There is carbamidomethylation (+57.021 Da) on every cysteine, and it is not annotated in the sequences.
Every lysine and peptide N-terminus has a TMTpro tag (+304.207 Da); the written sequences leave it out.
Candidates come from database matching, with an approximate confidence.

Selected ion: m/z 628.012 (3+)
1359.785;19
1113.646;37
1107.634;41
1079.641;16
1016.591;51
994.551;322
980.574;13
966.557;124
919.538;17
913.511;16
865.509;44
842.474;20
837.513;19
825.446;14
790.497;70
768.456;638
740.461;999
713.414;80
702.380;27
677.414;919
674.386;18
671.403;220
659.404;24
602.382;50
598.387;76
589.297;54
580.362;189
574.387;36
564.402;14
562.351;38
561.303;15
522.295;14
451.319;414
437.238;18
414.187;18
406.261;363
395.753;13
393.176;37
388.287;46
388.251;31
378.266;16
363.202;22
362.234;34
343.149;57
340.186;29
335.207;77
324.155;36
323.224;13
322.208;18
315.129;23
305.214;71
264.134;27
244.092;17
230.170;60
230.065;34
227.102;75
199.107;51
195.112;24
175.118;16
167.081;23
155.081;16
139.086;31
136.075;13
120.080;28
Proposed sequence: TPVS(+79.97)PPELPEK [confident]
Modified residues: phosphorylation on S4
Calculated mass: 1881.0146 Da
Matched intensity: 64%
Backbone bonds with an ion: 9 of 10
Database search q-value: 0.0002
Measured neutral mass: 1881.014 Da
Annotated peaks:
1359.785;19 n/a
1113.646;37 y_7+
1107.634;41 b_8-H3PO4+
1079.641;16 n/a
1016.591;51 y_6+
994.551;322 b_7-H3PO4+
980.574;13 n/a
966.557;124 n/a
919.538;17 y_5+
913.511;16 n/a
865.509;44 b_6-H3PO4+
842.474;20 n/a
837.513;19 n/a
825.446;14 n/a
790.497;70 y_4+
768.456;638 b_5-H3PO4+
740.461;999 n/a
713.414;80 n/a
702.380;27 n/a
677.414;919 y_3+
674.386;18 n/a
671.403;220 b_4-H3PO4+
659.404;24 y_3-H2O+
602.382;50 b_3+
598.387;76 n/a
589.297;54 n/a
580.362;189 y_2+
574.387;36 a_3+
564.402;14 n/a
562.351;38 y_2-H2O+
561.303;15 n/a
522.295;14 n/a
451.319;414 y_1+
437.238;18 int PPEL
414.187;18 n/a
406.261;363 b_1+
395.753;13 y_4++
393.176;37 n/a
388.287;46 n/a
388.251;31 n/a
378.266;16 a_1+
363.202;22 n/a
362.234;34 n/a
343.149;57 n/a
340.186;29 int PEL
335.207;77 n/a
324.155;36 int PPE
323.224;13 n/a
322.208;18 n/a
315.129;23 n/a
305.214;71 whole tag
264.134;27 n/a
244.092;17 n/a
230.170;60 n/a
230.065;34 n/a
227.102;75 int PE
199.107;51 int PE-CO
195.112;24 int PP
175.118;16 n/a
167.081;23 n/a
155.081;16 n/a
139.086;31 n/a
136.075;13 n/a
120.080;28 n/a

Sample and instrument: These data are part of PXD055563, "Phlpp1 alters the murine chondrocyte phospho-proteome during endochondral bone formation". Sample species: Mus musculus. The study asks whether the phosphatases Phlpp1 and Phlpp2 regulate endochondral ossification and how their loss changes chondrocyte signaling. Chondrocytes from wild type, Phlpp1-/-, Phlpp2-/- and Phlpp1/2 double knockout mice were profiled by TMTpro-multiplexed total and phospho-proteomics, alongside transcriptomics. Sample conditions: material: chondrocytes; extract: phosphopeptide enriched (Fe-NTA); fraction: 08. Protease for the digest: trypsin. Data acquired on Orbitrap Fusion Lumos.